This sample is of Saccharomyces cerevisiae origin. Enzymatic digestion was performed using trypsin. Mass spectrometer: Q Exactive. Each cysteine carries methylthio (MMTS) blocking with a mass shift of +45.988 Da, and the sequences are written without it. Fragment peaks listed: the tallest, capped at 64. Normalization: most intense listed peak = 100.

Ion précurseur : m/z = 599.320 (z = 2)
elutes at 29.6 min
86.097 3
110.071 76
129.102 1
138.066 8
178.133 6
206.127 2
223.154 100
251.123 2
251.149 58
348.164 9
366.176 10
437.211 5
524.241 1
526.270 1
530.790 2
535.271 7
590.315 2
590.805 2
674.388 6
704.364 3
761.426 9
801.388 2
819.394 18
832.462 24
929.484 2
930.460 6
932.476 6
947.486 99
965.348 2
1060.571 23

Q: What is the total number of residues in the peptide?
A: 11 residues in total.

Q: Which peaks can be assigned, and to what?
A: a(2) (223.154), y(9) (947.486), Imm-H (110.071), b(2) (251.149), y(8) (832.462), y(10) (1060.571), b(3) (366.176), b(3)-H2O (348.164), y(7) (761.426), y(6) (674.388), y(9)-NH3 (930.460), b(4) (437.211), Imm-L/I (86.097), precursor-NH3++ (590.805), y(10)++ (530.790), y(9)-H2O (929.484), precursor-H2O++ (590.315), b(10)++ (526.270), b(5) (524.241), y(1)-H2O (129.102)

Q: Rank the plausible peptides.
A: HIDASGSINRK
ID confidence: confident, 99%